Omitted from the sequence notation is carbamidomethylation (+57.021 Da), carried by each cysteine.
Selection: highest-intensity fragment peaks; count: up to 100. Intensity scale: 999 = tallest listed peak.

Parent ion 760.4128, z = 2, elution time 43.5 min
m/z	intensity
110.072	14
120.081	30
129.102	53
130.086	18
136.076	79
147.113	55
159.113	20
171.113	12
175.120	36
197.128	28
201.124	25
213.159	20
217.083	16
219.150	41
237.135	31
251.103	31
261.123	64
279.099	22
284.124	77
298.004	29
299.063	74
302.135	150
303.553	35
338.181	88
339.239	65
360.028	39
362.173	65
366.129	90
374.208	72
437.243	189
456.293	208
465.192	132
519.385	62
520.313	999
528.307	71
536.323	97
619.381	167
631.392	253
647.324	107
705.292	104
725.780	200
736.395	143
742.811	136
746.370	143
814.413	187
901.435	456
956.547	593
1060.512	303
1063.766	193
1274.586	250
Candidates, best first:
  VSDYVTVHVPYIK: very strong, 99%
Modified residues: none | Calculated mass: 1518.8082 Da | Precursor mass error: +1.9 ppm | Intensity explained: 55% | Bond coverage: 6 of 12 | Neutral mass: 1518.811 Da | Order not shown by the fragments: V1-D3, T6-H8, P10-I12
Peak annotations:
- y4, 520.313
- y8, 956.547
- b8, 901.435
- y5, 619.381
- b3, 302.135
- b7-H2O, 746.370
- b4, 465.192
- internal-SDY, 366.129
- internal-TVH, 338.181
- imm Y, 136.076
- b3-H2O, 284.124
- internal-PYI, 374.208
- y9 2+, 528.307
- internal-PY, 261.123
- y1, 147.113
- y1-H2O, 129.102
- internal-DY-CO, 251.103
- internal-VH, 237.135
- internal-VP, 197.128
- internal-VT, 201.124
- internal-DY, 279.099
- a2, 159.113
- y1-NH3, 130.086
- imm H, 110.072

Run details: Sample from Chlamydomonas reinhardtii. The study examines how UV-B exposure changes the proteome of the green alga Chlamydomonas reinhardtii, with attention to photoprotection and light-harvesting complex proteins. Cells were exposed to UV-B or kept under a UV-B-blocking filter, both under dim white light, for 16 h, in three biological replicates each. Sample details: material: cells, membrane-enriched pellet; treatment: control (UV-B blocked); time: 16 h; medium: High Salt Medium. Cleavage enzyme: trypsin. Acquired on Q Exactive HF.